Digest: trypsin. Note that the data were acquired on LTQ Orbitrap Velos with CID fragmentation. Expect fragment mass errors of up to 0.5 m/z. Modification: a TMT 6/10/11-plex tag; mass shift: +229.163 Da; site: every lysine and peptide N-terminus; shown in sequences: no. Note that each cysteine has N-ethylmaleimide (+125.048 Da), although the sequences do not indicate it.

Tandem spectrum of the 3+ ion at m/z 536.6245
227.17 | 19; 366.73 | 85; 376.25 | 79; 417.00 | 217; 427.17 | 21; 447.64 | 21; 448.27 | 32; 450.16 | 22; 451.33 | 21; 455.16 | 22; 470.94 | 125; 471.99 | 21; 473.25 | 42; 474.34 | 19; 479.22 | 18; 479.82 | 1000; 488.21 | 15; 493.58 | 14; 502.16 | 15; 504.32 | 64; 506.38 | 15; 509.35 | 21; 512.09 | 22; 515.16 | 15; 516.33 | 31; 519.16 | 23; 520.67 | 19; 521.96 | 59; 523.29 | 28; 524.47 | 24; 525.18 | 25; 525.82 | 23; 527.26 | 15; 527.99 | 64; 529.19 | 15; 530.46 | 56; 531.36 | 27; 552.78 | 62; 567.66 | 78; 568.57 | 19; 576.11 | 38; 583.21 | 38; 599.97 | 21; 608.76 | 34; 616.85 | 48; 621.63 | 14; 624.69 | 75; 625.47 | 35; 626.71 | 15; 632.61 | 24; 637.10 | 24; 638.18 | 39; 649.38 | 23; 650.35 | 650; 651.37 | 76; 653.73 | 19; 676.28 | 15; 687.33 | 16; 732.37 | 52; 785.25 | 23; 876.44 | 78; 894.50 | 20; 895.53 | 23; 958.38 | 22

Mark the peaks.
y1 376.25, y2 504.32, y3 732.37, y3^2+ 366.73, y5 958.38, y5^2+ 479.82, b2 450.16, b4 650.35, b6 876.44, b7^2+ 552.78, b8^2+ 616.85, y5-H2O^2+ 470.94, a3 509.35, b4 M+1 651.37

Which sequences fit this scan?
GYSIPECQK, confident, 99%

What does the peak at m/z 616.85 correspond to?
mz=616.85; ion=b8^2+; description=the first 8 residues (GYSIPECQ), charge 2+

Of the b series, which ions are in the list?
b2, b4, b6, b7 and b8.

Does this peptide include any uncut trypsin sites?
No missed cleavages.